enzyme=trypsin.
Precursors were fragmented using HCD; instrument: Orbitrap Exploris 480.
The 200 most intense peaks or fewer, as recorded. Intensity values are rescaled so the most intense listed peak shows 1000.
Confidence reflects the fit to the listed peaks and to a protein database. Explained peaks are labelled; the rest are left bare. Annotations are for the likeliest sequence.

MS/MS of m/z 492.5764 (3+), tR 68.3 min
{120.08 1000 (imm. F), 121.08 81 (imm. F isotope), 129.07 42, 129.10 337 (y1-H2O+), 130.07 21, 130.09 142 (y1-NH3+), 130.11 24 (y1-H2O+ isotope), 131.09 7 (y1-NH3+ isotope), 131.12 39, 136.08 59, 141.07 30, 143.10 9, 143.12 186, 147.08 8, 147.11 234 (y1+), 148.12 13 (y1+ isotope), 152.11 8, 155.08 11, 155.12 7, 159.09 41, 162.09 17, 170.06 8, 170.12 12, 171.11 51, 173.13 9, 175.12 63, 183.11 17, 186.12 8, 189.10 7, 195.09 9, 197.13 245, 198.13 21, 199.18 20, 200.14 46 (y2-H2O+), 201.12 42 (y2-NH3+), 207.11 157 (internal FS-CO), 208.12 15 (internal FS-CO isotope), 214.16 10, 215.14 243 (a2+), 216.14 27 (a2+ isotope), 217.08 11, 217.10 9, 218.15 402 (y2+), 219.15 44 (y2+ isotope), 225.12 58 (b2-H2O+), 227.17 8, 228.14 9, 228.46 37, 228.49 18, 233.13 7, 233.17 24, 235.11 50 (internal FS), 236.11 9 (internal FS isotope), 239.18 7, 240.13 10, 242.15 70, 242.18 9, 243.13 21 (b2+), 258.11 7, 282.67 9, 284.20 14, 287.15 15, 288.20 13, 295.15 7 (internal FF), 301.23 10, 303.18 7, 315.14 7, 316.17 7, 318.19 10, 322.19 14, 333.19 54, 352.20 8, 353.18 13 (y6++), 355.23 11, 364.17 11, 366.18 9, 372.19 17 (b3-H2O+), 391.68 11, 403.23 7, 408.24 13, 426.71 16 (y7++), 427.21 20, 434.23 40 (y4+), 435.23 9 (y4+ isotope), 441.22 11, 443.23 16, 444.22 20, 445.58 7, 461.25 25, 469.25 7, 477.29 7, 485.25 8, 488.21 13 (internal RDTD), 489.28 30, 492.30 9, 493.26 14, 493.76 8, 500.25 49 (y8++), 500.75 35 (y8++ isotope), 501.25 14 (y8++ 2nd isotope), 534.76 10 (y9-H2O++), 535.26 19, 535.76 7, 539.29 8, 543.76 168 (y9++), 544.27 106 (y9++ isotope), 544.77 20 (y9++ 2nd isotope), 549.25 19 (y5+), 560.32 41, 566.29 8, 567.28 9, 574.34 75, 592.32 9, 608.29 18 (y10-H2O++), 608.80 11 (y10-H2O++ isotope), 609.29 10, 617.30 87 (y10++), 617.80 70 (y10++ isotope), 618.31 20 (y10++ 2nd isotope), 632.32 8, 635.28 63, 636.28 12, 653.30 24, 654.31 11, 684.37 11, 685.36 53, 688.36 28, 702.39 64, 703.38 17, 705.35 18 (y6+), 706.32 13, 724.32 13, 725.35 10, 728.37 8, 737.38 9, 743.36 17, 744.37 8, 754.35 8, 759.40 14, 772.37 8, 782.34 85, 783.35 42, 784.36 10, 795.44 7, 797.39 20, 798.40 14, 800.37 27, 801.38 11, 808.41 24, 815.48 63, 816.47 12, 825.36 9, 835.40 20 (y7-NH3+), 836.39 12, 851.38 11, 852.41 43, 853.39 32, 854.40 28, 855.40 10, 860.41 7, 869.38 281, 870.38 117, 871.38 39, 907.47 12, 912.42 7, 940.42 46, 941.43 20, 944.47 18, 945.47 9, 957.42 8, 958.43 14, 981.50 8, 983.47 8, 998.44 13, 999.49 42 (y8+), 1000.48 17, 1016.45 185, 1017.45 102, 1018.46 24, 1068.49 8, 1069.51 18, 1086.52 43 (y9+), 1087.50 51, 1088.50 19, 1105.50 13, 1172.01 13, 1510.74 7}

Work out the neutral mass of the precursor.
Applying (m/z − 1.00728) × 3 yields 1474.707 Da.

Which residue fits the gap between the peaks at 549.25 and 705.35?
Subtraction gives 156.10, which matches the residue mass of arginine (R) (156.10).

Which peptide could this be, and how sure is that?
{"ELFSFFRDTDAK": "99%"}

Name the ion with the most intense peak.
The ion imm. F accounts for m/z 120.08: the immonium ion of phenylalanine.

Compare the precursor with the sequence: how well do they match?
The m/z should be 492.5770 in theory, so the error is -1.3 ppm.

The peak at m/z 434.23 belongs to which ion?
m/z 434.23 represents y4+, namely the last 4 residues (TDAK), charge 1+.